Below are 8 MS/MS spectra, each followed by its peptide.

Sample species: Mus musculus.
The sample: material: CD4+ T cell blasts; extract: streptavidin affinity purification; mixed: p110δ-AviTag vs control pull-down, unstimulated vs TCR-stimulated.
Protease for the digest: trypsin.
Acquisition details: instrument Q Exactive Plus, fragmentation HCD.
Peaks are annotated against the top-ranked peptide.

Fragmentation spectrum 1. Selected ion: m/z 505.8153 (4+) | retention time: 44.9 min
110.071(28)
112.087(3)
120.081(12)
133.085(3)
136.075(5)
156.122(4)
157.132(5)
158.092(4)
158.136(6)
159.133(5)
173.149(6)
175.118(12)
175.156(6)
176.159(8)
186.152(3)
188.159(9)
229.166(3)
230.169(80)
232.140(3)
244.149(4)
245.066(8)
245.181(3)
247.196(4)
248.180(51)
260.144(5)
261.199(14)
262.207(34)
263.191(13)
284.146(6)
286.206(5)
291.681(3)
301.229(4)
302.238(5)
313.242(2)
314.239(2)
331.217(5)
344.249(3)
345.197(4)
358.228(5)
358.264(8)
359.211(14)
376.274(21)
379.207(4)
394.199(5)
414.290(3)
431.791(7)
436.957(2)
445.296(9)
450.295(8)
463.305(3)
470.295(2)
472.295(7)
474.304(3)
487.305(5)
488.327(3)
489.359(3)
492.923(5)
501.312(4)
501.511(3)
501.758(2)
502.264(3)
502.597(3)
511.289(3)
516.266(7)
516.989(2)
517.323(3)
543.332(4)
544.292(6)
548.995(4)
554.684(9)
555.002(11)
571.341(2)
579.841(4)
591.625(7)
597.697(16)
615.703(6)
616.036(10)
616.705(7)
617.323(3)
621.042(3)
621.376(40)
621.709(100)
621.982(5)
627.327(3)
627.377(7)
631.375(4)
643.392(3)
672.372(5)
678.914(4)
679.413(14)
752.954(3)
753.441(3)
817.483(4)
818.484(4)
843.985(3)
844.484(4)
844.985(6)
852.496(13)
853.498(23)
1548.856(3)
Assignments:
y1 +K[+229.1629] 376.274
y3^2 +K[+229.1629]E 431.791
y5^3 +K[+229.1629]E 450.295
y7^3 +AE 516.989
y8^3 +L 554.684
b1 +[+229.1629]-E 359.211
b2 +L 472.295
b3 +A 543.332
b4 +E 672.372
b6^2 +K[+229.1629]E 579.841
b8^3 +K[+229.1629]E 548.995
y1-H2O 358.264
y2-H2O 487.305
parent-H2O^4 501.312
tag ion 230.169
y7^3 M+1 517.323
Putative IDs: {"[+229.1629]-ELAEK[+229.1629]EK[+229.1629]EK[+229.1629]": "90%"}
Precursor mass error: -3.3 ppm
Matched intensity: 21%
Species: Mus musculus

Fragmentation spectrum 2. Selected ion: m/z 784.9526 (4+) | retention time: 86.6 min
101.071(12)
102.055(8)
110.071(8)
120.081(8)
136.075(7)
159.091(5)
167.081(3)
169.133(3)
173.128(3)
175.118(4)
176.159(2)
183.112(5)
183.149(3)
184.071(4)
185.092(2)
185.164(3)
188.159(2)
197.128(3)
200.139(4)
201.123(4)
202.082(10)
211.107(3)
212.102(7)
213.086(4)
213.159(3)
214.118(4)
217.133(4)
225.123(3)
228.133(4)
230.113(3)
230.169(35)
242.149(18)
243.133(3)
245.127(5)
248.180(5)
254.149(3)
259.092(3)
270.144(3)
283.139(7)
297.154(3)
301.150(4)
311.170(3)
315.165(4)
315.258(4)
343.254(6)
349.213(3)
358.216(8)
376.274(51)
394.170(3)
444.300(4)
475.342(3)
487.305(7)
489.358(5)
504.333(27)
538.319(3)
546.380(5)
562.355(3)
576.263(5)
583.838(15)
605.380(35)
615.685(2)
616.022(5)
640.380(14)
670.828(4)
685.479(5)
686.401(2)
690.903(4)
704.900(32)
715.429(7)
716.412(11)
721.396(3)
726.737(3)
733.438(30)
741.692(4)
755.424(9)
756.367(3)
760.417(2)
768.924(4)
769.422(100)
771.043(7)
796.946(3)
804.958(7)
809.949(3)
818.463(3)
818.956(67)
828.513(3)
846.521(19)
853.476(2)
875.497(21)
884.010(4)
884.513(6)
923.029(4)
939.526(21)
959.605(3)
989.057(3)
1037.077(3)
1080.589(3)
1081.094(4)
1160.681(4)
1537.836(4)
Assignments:
y1 +K[+229.1629] 376.274
y2 +Q 504.333
y3 +T 605.380
y4 +Q 733.438
y5 +I 846.521
y6 +L 959.605
y8 +NS 1160.681
b1 +[+229.1629]-L 343.254
b2 +T 444.300
b9^2 583.838
b10^2 +L 640.380
b11^2 +E 704.900
b12 +E 1537.836
b12^2 769.422
b13^2 +V 818.956
b14^2 +L 875.497
b15^2 +Q 939.526
b16^2 +V 989.057
y2-NH3 487.305
y4-H2O 715.429
y4-NH3 716.412
y4-H2O^2 358.216
y5-H2O 828.513
b12-H2O^2 760.417
b13-H2O^2 809.949
b17-H2O^2 1037.077
b18-H2O^2 1080.589
b18-NH3^2 1081.094
a1 315.258
internal SL-CO 173.128
internal SL-H2O 183.112
internal NS-H2O 184.071
internal VL-CO 185.164
internal QV-CO 200.139
internal SL 201.123
internal NS 202.082
internal QT-H2O 212.102
internal VL 213.159
internal VN 214.118
internal EL-H2O 225.123
internal QV 228.133
internal QT 230.113
internal LQ 242.149
internal EL 243.133
internal EE 259.092
internal PTA 270.144
internal VNS-H2O 283.139
internal NSL-H2O 297.154
internal VNS 301.150
internal NSL 315.165
Imm-Q 101.071
Imm-E 102.055
tag ion 230.169
Putative IDs: {"[+229.1629]-LTPRPTAAELEEVLQVNSLIQTQK[+229.1629]": "99%"}
Precursor mass error: -3.1 ppm
Matched intensity: 78%
Species: Mus musculus

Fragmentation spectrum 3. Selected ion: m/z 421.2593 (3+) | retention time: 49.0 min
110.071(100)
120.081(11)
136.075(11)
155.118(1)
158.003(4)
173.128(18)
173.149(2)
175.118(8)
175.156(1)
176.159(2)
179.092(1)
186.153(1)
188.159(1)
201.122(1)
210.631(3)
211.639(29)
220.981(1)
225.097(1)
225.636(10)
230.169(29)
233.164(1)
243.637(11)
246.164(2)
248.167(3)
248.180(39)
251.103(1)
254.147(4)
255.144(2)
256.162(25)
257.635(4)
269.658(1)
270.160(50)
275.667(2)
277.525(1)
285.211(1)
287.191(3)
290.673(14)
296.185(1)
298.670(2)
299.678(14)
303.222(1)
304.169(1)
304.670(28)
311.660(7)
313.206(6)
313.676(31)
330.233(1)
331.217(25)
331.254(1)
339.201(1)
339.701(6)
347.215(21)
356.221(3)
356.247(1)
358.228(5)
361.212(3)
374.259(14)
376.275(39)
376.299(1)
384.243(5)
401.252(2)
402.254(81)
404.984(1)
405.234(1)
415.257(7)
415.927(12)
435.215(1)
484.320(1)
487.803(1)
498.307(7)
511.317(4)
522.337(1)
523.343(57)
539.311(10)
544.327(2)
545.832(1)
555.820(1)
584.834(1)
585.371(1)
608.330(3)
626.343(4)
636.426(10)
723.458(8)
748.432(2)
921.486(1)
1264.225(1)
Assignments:
y1 +K[+229.1629] 376.275
y2 +F 523.343
y3 +L 636.426
y4 +S 723.458
b1 +[+229.1629]-T 331.217
b2 +A 402.254
b3 +H 539.311
b3^2 270.160
b4 +S 626.343
b4^2 313.676
b2-H2O 384.243
b4-H2O 608.330
b4-H2O^2 304.670
b5-H2O^2 361.212
a1 303.222
a2 374.259
a3 511.317
parent-H2O^3 415.257
internal SL-CO 173.128
internal SL 201.122
internal HS 225.097
Imm-H 110.071
Imm-F 120.081
tag ion 230.169
Putative IDs: {"[+229.1629]-TAHSLFK[+229.1629]": "99%"}
Precursor mass error: -2.8 ppm
Matched intensity: 64%
Species: Mus musculus

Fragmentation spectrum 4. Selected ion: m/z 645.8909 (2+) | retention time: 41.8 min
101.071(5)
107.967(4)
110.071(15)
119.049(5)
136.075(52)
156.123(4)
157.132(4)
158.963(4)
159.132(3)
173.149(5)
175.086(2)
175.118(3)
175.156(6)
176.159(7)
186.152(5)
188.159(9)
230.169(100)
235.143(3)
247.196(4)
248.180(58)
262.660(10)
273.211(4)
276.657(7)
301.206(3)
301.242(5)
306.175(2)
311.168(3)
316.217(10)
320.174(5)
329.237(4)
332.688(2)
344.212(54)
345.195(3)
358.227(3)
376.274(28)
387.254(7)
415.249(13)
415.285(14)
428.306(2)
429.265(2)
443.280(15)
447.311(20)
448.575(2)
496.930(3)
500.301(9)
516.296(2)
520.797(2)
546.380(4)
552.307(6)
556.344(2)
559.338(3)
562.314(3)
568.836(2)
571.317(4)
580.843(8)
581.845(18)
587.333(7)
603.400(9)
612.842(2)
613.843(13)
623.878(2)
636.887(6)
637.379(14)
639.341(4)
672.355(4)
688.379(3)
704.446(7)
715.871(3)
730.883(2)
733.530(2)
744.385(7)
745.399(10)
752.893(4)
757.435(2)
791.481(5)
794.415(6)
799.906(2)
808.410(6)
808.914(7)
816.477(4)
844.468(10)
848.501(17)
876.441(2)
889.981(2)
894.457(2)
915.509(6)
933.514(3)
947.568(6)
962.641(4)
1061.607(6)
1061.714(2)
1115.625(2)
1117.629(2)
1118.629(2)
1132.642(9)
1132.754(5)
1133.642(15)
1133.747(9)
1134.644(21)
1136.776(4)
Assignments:
y1 +K[+229.1629] 376.274
y2 +A 447.311
y3 +V 546.380
y4 +G 603.400
y5 +T 704.446
y6 +S 791.481
y7 +G 848.501
y8 +V 947.568
b1 +[+229.1629]-N 344.212
b2 +V 443.280
b3 +G 500.301
b4 +S 587.333
b5 +T 688.379
b6 +G 745.399
b7 +V 844.468
b8 +A 915.509
a1 316.217
a2 415.285
a4 559.338
a7 816.477
parent-H2O^2 636.887
parent-NH3^2 637.379
tag ion 230.169
Putative IDs: {"[+229.1629]-NVGSTGVAK[+229.1629]": "99%"}
Precursor mass error: -2.8 ppm
Matched intensity: 43%
Species: Mus musculus

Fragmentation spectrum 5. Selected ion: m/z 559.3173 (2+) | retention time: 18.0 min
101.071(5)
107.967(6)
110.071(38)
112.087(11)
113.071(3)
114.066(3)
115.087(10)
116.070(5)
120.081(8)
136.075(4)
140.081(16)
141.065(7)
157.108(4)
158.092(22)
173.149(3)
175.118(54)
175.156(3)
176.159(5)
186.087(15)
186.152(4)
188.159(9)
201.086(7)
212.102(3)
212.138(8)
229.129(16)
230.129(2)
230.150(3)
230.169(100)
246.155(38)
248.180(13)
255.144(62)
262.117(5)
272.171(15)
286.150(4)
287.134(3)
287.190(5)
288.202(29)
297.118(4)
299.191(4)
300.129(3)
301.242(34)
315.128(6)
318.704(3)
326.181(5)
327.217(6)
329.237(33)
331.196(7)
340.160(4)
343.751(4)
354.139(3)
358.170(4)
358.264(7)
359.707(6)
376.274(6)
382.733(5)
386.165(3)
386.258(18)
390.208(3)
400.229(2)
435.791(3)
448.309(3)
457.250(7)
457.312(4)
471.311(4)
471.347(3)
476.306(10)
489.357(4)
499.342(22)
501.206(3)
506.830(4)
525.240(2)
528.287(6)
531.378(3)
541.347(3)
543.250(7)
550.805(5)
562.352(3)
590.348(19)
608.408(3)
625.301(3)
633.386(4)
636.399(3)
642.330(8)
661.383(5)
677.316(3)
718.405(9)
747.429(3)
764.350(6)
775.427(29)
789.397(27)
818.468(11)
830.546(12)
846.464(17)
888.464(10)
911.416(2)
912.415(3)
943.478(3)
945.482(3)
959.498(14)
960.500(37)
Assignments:
y1 +R 175.118
y2 +P 272.171
y4 +GA 400.229
y5 +G 457.250
y5^2 229.129
y6 +A 528.287
y7 +N 642.330
y8 +F 789.397
b1 +[+229.1629]-V 329.237
b2 +F 476.306
b3 +N 590.348
b4 +A 661.383
b5 +G 718.405
b6 +G 775.427
b7 +A 846.464
y1-H2O 157.108
y1-NH3 158.092
y2-NH3 255.144
y3-NH3 326.181
y7-NH3 625.301
a1 301.242
a2 448.309
a3 562.352
a4 633.386
a6 747.429
a7 818.468
parent-NH3^2 550.805
internal AGG 186.087
internal NAGG 300.129
Imm-R-NH3 112.087
Imm-F 120.081
tag ion 230.169
Putative IDs: {"[+229.1629]-VFNAGGAPR": "99%"}
Precursor mass error: -3.8 ppm
Matched intensity: 53%
Species: Mus musculus

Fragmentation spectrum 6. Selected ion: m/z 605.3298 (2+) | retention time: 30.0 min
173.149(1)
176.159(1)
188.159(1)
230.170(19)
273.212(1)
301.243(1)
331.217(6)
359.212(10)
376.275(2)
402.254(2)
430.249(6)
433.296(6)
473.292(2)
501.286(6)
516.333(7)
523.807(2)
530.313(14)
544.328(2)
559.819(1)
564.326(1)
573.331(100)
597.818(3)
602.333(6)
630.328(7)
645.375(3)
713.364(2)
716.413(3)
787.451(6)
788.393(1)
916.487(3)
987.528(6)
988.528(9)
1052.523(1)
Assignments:
y1 +K[+229.1629] 376.275
y2 +G 433.296
b1 +[+229.1629]-E 359.212
b2 +A 430.249
b3 +A 501.286
b4 +E 630.328
y3-CH4SO 516.333
y4-CH4SO 645.375
y5-CH4SO 716.413
y6-CH4SO 787.451
b5-CH4SO 713.364
a1 331.217
a2 402.254
a3 473.292
a4 602.333
parent-CH4SO^2 573.331
tag ion 230.170
Putative IDs: {"[+229.1629]-EAAEM[+15.9949]GK[+229.1629]": "99%"}
Precursor mass error: -2.2 ppm
Matched intensity: 79%

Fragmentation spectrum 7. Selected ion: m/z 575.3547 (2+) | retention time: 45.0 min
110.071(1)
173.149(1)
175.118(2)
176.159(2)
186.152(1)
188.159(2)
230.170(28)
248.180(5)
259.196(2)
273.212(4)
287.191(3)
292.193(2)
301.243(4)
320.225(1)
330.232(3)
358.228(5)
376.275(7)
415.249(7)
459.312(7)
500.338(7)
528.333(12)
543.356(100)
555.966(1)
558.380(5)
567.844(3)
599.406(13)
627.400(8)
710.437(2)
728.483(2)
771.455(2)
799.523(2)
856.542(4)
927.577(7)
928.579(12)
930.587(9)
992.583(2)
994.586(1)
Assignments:
y1 +K[+229.1629] 376.275
b1 +[+229.1629]-G 287.191
b2 +A 358.228
b3 +G 415.249
b4 +L 528.333
b5 +V 627.400
y2-CH4SO 459.312
y3-CH4SO 558.380
y5-CH4SO 728.483
y6-CH4SO 799.523
b6-CH4SO 710.437
a1 259.196
a2 330.232
a4 500.338
a5 599.406
parent-CH4SO^2 543.356
tag ion 230.170
Putative IDs: {"[+229.1629]-GAGLVM[+15.9949]K[+229.1629]": "99%"}
Precursor mass error: -3.9 ppm
Matched intensity: 76%
Species: Mus musculus

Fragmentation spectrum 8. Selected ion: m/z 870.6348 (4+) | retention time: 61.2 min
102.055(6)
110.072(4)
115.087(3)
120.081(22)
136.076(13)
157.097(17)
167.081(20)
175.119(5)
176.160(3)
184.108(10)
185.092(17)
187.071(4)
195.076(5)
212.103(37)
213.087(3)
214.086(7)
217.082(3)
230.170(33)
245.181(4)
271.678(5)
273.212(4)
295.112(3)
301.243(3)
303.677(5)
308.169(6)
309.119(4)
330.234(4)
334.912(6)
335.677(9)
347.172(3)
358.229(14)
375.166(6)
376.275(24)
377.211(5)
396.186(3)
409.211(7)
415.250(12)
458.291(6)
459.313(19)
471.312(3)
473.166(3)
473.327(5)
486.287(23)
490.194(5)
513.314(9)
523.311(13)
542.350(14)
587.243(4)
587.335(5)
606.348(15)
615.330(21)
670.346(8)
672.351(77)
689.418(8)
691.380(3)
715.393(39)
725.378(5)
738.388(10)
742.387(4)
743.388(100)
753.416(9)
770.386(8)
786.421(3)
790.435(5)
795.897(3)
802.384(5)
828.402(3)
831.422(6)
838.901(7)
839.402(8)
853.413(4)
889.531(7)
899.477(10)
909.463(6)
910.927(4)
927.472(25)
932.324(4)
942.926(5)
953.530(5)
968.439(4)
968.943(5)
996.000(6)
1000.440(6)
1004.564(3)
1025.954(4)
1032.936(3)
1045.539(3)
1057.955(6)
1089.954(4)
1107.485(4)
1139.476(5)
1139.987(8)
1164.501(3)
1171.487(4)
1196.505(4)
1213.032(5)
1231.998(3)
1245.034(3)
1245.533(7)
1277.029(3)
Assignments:
y1 +K[+229.1629] 376.275
y2 +M[+15.9949] 523.311
y3 +M[+15.9949] 670.346
y3^2 335.677
y4^2 +F 409.211
y11^2 802.384
y16^2 1089.954
y17^2 +Y 1171.487
y19^2 +PN 1277.029
b1 +[+229.1629]-Q 358.229
b2 +G 415.250
b3 +A 486.287
b4 +E 615.330
b5 +G 672.351
b6 +A 743.388
b8 +PS 927.472
b21^2 1231.998
y2-CH4SO 459.313
y3-CH4SO 606.348
y3-CH4SO^2 303.677
y4-CH4SO 753.416
y4-CH4SO^2 377.211
y6-CH4SO 953.530
y11-CH4SO^2 770.386
y16-CH4SO^2 1057.955
y19-CH4SO^2 1245.034
b6-H2O 725.378
b8-H2O 909.463
a1 330.234
a3 458.291
a4 587.335
a6 715.393
a8 899.477
internal PS-CO 157.097
internal PS-H2O 167.081
internal PN-CO 184.108
internal PS 185.092
internal EG 187.071
internal PN 212.103
internal FM[+15.9949] 295.112
internal PNY 375.166
internal PSPN 396.186
internal PNYD 490.194
Imm-E 102.055
Imm-F 120.081
Imm-Y 136.076
tag ion 230.170
y19-CH4SO^2 M+1 1245.533
Putative IDs: {"[+229.1629]-QGAEGAPSPNYDDDDDERADDSLFM[+15.9949]M[+15.9949]K[+229.1629]": "99%"}
Precursor mass error: -2.3 ppm
Matched intensity: 74%
Species: Mus musculus